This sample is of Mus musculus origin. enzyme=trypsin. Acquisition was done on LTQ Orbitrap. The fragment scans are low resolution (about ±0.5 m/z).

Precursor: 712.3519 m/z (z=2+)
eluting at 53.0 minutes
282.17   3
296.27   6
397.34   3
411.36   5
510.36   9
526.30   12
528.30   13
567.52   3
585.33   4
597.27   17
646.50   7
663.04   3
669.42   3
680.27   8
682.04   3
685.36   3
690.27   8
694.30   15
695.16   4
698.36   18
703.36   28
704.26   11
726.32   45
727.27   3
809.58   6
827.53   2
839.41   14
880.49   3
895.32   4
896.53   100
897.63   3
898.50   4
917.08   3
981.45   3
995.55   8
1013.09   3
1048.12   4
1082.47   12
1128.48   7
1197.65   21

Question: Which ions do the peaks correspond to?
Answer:
ion	m/z
y2+	296.27
y4+	526.30
y5+	597.27
y6+	726.32
y7+	839.41
y8+	896.53
y10+	1082.47
y11+	1197.65
b5+	528.30
b6+	585.33
b7+	698.36
b8+	827.53
b9+	898.50
b11+	1128.48
b5-H2O+	510.36
b6-H2O+	567.52
b7-H2O+	680.27
b8-H2O+	809.58
b9-H2O+	880.49
parent-H2O++	703.36
y6+ isotope	727.27
y8+ isotope	897.63

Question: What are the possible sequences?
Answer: ILDSVGIEADDDR(+6) - near certain, 99%

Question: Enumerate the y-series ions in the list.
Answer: y2, y4, y5, y6, y7, y8, y10 and y11.

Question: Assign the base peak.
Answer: The peak at m/z 896.53 comes from y8+, that is, the last 8 residues (GIEADDDR), charge 1+.

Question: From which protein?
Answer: Large ribosomal subunit protein P2 (Rplp2, P99027), residues 26 to 38.